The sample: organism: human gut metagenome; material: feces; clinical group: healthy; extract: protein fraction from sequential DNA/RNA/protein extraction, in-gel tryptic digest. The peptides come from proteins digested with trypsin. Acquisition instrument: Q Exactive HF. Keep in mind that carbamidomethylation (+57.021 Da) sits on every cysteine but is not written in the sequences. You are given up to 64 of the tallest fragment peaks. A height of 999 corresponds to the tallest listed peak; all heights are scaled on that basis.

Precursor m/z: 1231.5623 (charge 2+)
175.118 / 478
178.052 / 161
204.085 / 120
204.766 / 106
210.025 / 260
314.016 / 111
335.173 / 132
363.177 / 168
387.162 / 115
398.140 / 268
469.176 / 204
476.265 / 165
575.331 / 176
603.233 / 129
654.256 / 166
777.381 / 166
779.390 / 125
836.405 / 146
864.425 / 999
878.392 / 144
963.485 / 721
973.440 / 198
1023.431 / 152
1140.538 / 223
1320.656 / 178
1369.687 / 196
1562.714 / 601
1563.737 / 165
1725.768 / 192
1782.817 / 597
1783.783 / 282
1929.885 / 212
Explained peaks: y1+ +R = 175.118; y3+ +GM = 363.177; y4+ +I = 476.265; y5+ +V = 575.331; y7+ +SD = 777.381; y8+ +S = 864.425; y9+ +V = 963.485; y14+ = 1562.714; y15+ +Y = 1725.768; y16+ +G = 1782.817; y17+ +F = 1929.885
Suggested sequence: AASSESFGYNEDQIVSSDVIGMR
Est. probability: 0.90
Other candidates: none
Modifications: none
Error: +1.3 ppm
Matched intensity: 56%
Bonds covered: 11 of 22
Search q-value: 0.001
Observed mass: 2461.110 Da
Residues whose order the peaks leave open: A1-S6, N10-I14, S17-D18, G21-M22